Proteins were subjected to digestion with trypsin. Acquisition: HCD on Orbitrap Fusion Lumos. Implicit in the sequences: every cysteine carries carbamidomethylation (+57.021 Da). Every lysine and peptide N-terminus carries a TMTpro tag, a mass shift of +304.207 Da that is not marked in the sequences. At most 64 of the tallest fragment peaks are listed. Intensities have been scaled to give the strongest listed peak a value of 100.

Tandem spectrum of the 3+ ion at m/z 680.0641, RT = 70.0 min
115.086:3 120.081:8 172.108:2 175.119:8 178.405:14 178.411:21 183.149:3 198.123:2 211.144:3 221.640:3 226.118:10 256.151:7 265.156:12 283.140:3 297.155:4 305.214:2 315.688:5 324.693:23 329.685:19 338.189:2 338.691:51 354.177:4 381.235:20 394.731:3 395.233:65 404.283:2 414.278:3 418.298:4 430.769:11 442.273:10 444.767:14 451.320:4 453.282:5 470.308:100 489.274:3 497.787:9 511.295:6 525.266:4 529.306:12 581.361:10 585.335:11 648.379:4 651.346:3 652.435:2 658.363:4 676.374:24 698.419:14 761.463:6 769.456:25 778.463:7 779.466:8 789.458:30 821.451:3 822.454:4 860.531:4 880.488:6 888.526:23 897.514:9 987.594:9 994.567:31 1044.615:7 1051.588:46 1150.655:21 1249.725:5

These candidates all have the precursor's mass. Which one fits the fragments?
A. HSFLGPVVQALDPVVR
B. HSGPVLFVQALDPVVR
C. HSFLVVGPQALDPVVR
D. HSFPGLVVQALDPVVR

The answer is C.

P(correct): 99%
Matched peaks:
- y4, 470.308
- b4^2, 395.233
- b3^2, 338.691
- y10, 1051.588
- y9, 994.567
- b4, 789.458
- y7, 769.456
- b3, 676.374
- b5, 888.526
- y11, 1150.655
- b3-H2O^2, 329.685
- b5^2, 444.767
- y6, 698.419
- b2, 529.306
- b2^2, 265.156
- y5, 585.335
- b1, 442.273
- internal PQ, 226.118
- b6, 987.594
- y9^2, 497.787
- y8, 897.514
- y1, 175.119
- F immonium, 120.081
- b7, 1044.615
- b2-H2O^2, 256.151
- b2-H2O, 511.295
- y8-NH3, 880.488
- a4, 761.463
- y12, 1249.725
- y4-NH3, 453.282
- b3-H2O, 658.363
- a3, 648.379
- internal PQA, 297.155
- internal PQALD, 525.266
- a5, 860.531
- internal GPQA, 354.177
- internal GPQ, 283.140
- b1^2, 221.640
- a1, 414.278
- y9-NH3^2, 489.274
- internal PQ-CO, 198.123
- whole tag, 305.214